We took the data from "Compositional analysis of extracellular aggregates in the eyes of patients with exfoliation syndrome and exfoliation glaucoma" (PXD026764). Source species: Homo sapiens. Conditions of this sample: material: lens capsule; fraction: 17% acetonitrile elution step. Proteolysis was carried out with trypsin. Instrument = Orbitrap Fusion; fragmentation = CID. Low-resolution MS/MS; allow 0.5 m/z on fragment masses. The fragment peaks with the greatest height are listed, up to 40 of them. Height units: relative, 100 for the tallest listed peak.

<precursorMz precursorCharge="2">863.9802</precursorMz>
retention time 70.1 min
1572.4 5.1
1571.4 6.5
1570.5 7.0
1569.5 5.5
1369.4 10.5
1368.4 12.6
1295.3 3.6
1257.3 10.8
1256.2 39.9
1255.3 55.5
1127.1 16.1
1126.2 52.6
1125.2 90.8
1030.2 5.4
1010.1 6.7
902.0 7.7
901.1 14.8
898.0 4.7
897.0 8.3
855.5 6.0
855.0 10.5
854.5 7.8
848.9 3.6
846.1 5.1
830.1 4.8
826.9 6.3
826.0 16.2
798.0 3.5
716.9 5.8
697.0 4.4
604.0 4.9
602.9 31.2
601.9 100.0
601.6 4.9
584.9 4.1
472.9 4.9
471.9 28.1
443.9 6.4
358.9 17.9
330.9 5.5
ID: (+229.16)-ELPQEALDGLGSLR
Estimated probability: 99%
Modifications: a TMT 6/10/11-plex tag on the N-terminus | Calculated monoisotopic mass: 1725.9464 Da | Mass error: -0.3 ppm | Backbone bonds with an ion: 8 of 13 | Source protein: Chondroadherin-like protein (CHADL, Q6NUI6) | Taxon: Homo sapiens | Residues the ladder does not order: P3-Q4, G9-L10, G11-R14
What each peak is:
330.9 → a1
358.9 → b1
443.9 → a2
471.9 → b2
472.9 → b2 iso1
601.9 → y6
602.9 → y6 iso1
697.0 → b4
716.9 → y7
798.0 → a5
826.0 → b5
826.9 → b5 iso1
830.1 → y8
854.5 → precursor-H2O++
897.0 → b6
898.0 → b6 iso1
901.1 → y9
902.0 → y9 iso1
1010.1 → b7
1030.2 → y10
1125.2 → b8
1126.2 → b8 iso1
1255.3 → y12
1256.2 → y12 iso1
1295.3 → b10
1368.4 → y13
1369.4 → y13 iso1